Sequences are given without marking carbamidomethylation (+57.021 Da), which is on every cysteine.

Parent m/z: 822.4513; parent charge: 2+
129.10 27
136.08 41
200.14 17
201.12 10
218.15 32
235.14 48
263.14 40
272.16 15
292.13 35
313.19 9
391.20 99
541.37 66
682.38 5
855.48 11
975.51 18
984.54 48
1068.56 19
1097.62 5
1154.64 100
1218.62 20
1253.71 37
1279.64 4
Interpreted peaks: 218.15 is y2 +AK, 541.37 is y5 +PLI, 855.48 is y8 +DAQ, 984.54 is y9 +E, 1097.62 is y10 +I, 1154.64 is y11 +G, 1253.71 is y12 +V, 263.14 is b2 +VY, 391.20 is b3 +Q, 129.10 is y1-H2O, 200.14 is y2-H2O, 201.12 is y2-NH3, 682.38 is y13-H2O^2, 235.14 is a2, 292.13 is internal-YQ, 136.08 is Imm-Y
Peptide matches: {"VYQVGIEDAQPLIAK": "tentative, 60%", "VYQVGIEGEQPLIAK": "doubtful, 30%", "VYQVGIEEAQPLVAK": "doubtful, 10%"}

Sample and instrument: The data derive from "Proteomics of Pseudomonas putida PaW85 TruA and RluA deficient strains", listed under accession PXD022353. The sample derives from Pseudomonas putida KT2440. The sample: strain: PaW85 (KT2440 isogenic); material: whole cells; genotype: wild type; medium: M9 glucose + casamino acids; time: mid-log phase. The protease here was trypsin. Mass spectrometer used: LTQ Orbitrap XL.